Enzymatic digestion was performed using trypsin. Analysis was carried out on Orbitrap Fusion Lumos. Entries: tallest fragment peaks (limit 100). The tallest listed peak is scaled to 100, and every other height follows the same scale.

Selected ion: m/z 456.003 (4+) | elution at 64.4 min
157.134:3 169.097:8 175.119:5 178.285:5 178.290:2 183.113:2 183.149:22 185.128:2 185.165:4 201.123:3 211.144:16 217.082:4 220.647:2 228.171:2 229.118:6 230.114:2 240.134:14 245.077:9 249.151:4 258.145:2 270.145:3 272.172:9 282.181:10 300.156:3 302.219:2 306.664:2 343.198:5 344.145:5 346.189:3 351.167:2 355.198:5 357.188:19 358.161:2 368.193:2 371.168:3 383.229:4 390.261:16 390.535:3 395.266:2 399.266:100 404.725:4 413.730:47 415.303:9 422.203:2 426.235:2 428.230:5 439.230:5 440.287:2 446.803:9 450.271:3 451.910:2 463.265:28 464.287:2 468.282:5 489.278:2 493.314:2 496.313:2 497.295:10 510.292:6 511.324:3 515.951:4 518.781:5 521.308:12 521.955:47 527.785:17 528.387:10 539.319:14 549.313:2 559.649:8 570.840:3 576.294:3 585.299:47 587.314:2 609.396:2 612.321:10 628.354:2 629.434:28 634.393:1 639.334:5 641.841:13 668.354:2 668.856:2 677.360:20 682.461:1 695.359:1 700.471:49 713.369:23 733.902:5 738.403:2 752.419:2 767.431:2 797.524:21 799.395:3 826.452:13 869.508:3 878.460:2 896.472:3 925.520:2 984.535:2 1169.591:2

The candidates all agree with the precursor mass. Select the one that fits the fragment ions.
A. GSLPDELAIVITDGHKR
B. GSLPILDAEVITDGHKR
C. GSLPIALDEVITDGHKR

C (GSLPIALDEVITDGHKR). Per candidate, the matched b and y ions number 17 for A, 22 for B and 28 for C.

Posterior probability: 99%
Peak annotations:
ion	m/z
internal IA-CO	157.134
y1	175.119
internal SL-H2O	183.113
internal LP-CO	183.149
internal IA	185.128
internal SL	201.123
internal LP	211.144
internal TD	217.082
internal LD	229.118
b3-H2O	240.134
internal DE	245.077
y4++	249.151
b3	258.145
internal PIA	282.181
internal ALD	300.156
y5++	306.664
internal DEV	344.145
b4	355.198
y6++	357.188
internal LDE	358.161
y10+++	390.535
internal LPIA	395.266
y7-H2O++	404.725
y7++	413.730
y11+++	428.230
a5	440.287
b5-H2O	450.271
y12+++	451.910
y8++	463.265
b5	468.282
y4	497.295
internal PIALD	510.292
a6	511.324
y9-H2O++	518.781
b6-H2O	521.308
y14+++	521.955
y9++	527.785
b6	539.319
y15+++	559.649
y10-H2O++	576.294
y10++	585.299
y5	612.321
b7-H2O	634.393
internal PIALDE	639.334
y11++	641.841
y12-H2O++	668.354
y12-H2O++ M+1	668.856
y12++	677.360
y6-H2O	695.359
y6	713.369
y13++	733.902
b8	767.431
y7	826.452
b9-H2O	878.460
b9	896.472
y8	925.520
y10	1169.591